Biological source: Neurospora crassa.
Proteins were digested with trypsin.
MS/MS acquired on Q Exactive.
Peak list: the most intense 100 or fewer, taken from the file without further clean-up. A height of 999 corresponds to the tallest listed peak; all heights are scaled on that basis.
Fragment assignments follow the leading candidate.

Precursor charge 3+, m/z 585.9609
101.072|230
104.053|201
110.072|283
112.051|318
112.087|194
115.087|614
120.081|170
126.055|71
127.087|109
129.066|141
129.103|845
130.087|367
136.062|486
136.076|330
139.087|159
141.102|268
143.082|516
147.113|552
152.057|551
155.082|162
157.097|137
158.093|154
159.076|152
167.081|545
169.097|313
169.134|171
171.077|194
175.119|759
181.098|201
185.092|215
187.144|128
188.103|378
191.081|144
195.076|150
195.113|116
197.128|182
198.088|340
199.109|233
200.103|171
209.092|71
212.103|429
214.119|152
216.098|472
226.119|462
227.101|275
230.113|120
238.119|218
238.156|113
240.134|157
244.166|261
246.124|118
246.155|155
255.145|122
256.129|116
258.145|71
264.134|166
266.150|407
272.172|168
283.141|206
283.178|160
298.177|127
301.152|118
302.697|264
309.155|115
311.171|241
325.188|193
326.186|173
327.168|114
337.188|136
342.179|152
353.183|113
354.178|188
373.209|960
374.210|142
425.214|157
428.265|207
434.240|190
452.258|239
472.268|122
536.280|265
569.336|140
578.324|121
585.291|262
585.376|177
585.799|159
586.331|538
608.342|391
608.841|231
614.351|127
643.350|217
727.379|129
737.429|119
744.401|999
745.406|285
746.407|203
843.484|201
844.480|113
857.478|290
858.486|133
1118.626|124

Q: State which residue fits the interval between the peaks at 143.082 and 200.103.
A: Spacing 57.021 -> glycine (G), residue mass 57.021.

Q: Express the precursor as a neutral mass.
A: Taking the proton mass 1.00728 off the m/z and then multiplying by 3 gives 1754.861 Da.

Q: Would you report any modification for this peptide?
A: Yes - phosphorylation on S11.

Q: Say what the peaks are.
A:
y1 147.113
y3 373.209
y6 614.351
b2 143.082
b3 200.103
b4 301.152
y1-18 129.103
y1-17 130.087
y2-18 258.145
y12-98 1118.626
y13-98^2 608.342
b4-18 283.141
b5-18 354.178
b6-18 425.214
a2 115.087
AGT-18 internal 212.103
AAA internal 214.119
AGT internal 230.113
AAP internal 240.134
APP internal 266.150
PAAA internal 311.171
AAPP internal 337.188
y3 isotope 374.210
y13-98^2 isotope 608.841

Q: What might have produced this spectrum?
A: AAGTAAPPAVS[Phospho]PAAAVPEK
Probability correct: 99%
Could also be: none

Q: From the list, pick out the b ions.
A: b2, b3 and b4.

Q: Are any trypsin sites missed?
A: There are none.

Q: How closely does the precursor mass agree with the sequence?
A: The calculated m/z is 585.9607, so the error is +0.3 ppm.

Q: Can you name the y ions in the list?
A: y1, y3 and y6.